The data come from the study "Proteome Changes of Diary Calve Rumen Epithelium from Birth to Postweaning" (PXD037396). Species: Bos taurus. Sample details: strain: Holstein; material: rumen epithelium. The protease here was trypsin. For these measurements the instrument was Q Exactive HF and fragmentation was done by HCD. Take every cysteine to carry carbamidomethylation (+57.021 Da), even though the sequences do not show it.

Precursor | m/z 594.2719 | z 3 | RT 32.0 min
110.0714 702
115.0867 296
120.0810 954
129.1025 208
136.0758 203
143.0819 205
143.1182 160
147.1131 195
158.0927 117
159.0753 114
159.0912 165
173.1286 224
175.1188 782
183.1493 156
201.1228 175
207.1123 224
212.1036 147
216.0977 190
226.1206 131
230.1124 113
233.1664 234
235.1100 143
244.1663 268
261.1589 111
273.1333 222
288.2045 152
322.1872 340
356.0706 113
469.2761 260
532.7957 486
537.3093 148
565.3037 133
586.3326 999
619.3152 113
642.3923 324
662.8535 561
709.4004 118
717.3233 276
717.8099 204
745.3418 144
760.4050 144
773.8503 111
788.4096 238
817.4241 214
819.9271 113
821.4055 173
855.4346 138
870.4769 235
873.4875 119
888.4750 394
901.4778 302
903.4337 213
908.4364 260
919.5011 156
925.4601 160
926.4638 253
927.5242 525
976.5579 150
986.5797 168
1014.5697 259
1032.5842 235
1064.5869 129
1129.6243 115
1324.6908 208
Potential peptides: {"FSLSDGEHSSAGHFFR": 0.90}
Chemical formula: C79H109N23O25
Calculated monoisotopic mass: 1779.7965 Da
Precursor mass error: -1.5 ppm
Intensity explained: 25%
Cleavages seen: 5 of 15
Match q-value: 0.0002
Source protein: Chondroitin sulfate proteoglycan 4 (CSPG4, F1MY84)
Protein positions: 1555-1570
Taxon: Bos taurus
Residues whose order the peaks leave open: F1-S2, L3-H8, S10-F14
Annotated peaks:
110.0714 702 immonium H
115.0867 296 unassigned
120.0810 954 immonium F
129.1025 208 unassigned
136.0758 203 unassigned
143.0819 205 unassigned
143.1182 160 unassigned
147.1131 195 unassigned
158.0927 117 y1-NH3
159.0753 114 unassigned
159.0912 165 unassigned
173.1286 224 unassigned
175.1188 782 y1
183.1493 156 unassigned
201.1228 175 unassigned
207.1123 224 a2
212.1036 147 unassigned
216.0977 190 SAG internal
226.1206 131 unassigned
230.1124 113 unassigned
233.1664 234 unassigned
235.1100 143 b2
244.1663 268 unassigned
261.1589 111 unassigned
273.1333 222 unassigned
288.2045 152 unassigned
322.1872 340 y2
356.0706 113 unassigned
469.2761 260 unassigned
532.7957 486 unassigned
537.3093 148 unassigned
565.3037 133 unassigned
586.3326 999 unassigned
619.3152 113 unassigned
642.3923 324 unassigned
662.8535 561 unassigned
709.4004 118 unassigned
717.3233 276 unassigned
717.8099 204 unassigned
745.3418 144 unassigned
760.4050 144 unassigned
773.8503 111 y14(2+)
788.4096 238 unassigned
817.4241 214 unassigned
819.9271 113 unassigned
821.4055 173 y7
855.4346 138 unassigned
870.4769 235 unassigned
873.4875 119 unassigned
888.4750 394 unassigned
901.4778 302 unassigned
903.4337 213 unassigned
908.4364 260 y8
919.5011 156 unassigned
925.4601 160 unassigned
926.4638 253 unassigned
927.5242 525 unassigned
976.5579 150 unassigned
986.5797 168 unassigned
1014.5697 259 unassigned
1032.5842 235 unassigned
1064.5869 129 unassigned
1129.6243 115 unassigned
1324.6908 208 unassigned